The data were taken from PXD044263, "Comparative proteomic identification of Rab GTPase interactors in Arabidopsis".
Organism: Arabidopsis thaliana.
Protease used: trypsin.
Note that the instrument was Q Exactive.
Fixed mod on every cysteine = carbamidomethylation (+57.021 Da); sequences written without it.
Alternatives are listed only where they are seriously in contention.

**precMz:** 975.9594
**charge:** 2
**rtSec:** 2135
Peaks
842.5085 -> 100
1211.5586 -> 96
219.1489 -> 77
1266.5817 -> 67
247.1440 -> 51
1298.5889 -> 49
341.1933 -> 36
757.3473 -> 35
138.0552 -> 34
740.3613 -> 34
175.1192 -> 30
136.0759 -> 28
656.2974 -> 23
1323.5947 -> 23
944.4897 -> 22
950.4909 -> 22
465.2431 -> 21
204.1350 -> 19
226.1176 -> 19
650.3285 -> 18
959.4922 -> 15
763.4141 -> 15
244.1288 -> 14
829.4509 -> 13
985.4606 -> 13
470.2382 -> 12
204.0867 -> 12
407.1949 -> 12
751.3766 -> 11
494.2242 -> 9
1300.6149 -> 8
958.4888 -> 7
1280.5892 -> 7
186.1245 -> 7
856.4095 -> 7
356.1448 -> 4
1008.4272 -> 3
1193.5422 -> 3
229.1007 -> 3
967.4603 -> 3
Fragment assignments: 204.1350 [y2+]; 341.1933 [y3+]; 470.2382 [y4+]; 656.2974 [y6+]; 757.3473 [y7+]; 856.4095 [y8+]; 985.4606 [y9+]; 1211.5586 [y11+]; 1298.5889 [y12+]; 247.1440 [b2+]; 740.3613 [b6+]; 186.1245 [y2-H2O+]; 1193.5422 [y11-H2O+]; 1280.5892 [y12-H2O+]; 219.1489 [a2+]; 244.1288 [int(DK)]; 356.1448 [int(PEE)]; 407.1949 [int(YDK)]; 494.2242 [int(YDKS)]; 136.0759 [Imm-Y]
Ranked matches:
1. FVYDKSPEEVTGEEHGK | firm, 99%
Chemical formula: C86H127N21O31
Theoretical neutral mass: 1949.9007 Da
Backbone bonds with an ion: 10 of 16
Residues the ladder does not order: F1-V2, Y3-K5, P7-E8, G12-E13, G16-K17